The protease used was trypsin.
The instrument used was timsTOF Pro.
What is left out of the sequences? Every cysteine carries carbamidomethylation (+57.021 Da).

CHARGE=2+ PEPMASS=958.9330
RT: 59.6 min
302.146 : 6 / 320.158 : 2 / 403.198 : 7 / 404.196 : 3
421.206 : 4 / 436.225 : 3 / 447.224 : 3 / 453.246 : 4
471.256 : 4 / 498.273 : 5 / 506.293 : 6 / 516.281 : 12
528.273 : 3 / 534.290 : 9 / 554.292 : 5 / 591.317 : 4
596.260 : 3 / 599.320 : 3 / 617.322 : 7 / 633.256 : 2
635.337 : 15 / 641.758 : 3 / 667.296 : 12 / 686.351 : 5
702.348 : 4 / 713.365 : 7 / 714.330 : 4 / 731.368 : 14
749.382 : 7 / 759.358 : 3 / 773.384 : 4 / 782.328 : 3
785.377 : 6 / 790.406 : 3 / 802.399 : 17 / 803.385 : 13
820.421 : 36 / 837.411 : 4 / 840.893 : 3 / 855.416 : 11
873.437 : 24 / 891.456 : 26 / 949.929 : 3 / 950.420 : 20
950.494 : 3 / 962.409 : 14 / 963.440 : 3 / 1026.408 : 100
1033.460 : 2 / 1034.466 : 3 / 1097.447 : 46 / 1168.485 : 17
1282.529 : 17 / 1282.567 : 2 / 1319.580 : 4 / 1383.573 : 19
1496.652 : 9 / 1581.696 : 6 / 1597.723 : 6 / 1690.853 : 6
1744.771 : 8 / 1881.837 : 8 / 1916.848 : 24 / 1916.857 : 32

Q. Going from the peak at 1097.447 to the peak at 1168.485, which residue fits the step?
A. They sit 71.038 apart, and that matches alanine (A) (residue mass 71.037).

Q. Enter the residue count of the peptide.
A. Number of residues: 17.

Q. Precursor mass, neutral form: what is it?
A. Evaluating 2 × (m/z − 1.00728) gives 1915.851 Da.

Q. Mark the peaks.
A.
436.225: y3
596.260: y4
667.296: y5
782.328: y6
1026.408: y8
1097.447: y9
1168.485: y10
1282.529: y11
641.758: y11(2+)
1383.573: y12
1496.652: y13
1597.723: y14
1744.771: y15
320.158: b3
421.206: b4
534.290: b5
635.337: b6
749.382: b7
820.421: b8
891.456: b9
962.409: y8-64
633.256: y11-17(2+)
1319.580: y12-64
302.146: b3-18
403.198: b4-18
516.281: b5-18
617.322: b6-18
731.368: b7-18
802.399: b8-18
803.385: b8-17
873.437: b9-18
506.293: a5
949.929: p-18(2+)
950.420: p-17(2+)
1916.857: p

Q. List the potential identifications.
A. ATFTLTNAAPM(+15.99)DACFNR
Confidence: secure

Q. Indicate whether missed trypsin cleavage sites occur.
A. No missed sites.

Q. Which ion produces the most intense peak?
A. The ion at m/z 1026.408 is y8, corresponding to the last 8 residues (PMDACFNR), charge 1+.